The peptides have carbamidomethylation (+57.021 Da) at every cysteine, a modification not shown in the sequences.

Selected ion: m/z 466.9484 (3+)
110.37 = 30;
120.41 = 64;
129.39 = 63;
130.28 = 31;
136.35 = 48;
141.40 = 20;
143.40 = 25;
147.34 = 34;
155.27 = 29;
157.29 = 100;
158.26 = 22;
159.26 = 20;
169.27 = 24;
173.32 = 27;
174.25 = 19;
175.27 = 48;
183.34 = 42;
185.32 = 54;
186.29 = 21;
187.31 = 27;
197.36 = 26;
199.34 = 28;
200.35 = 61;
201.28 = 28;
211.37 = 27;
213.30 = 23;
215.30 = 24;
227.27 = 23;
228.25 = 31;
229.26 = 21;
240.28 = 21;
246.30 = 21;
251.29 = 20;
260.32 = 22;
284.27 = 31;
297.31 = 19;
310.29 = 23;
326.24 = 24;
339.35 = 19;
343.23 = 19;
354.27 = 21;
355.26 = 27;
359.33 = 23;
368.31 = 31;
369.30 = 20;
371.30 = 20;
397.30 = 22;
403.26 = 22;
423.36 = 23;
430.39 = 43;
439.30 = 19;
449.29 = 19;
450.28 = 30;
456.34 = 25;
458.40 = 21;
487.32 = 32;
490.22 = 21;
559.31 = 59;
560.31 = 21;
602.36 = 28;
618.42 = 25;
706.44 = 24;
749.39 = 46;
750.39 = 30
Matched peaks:
mz,ion
175.27,y1
228.25,y2-18
246.30,y2
326.24,b3-17
343.23,b3
359.33,y3
430.39,y4
456.34,b4
559.31,y5
560.31,y5 13C
Possible identities:
  KTLLPSSIEALAR (0.99)
Chemical formula: C62H111N17O19
Theoretical neutral mass: 1397.8242 Da
Protein's organism: Escherichia coli
Order taken from the database: K1-L3, P5-I8

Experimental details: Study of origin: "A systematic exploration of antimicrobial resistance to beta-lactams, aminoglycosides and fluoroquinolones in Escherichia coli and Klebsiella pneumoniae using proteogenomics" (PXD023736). Taxonomy: Escherichia coli. Experimental condition: material: cell pellet; medium: Mueller-Hinton II broth; time: overnight culture. Protease: trypsin. Run on Orbitrap Fusion Lumos, fragmented with HCD. Low-resolution MS/MS; allow 0.5 m/z on fragment masses.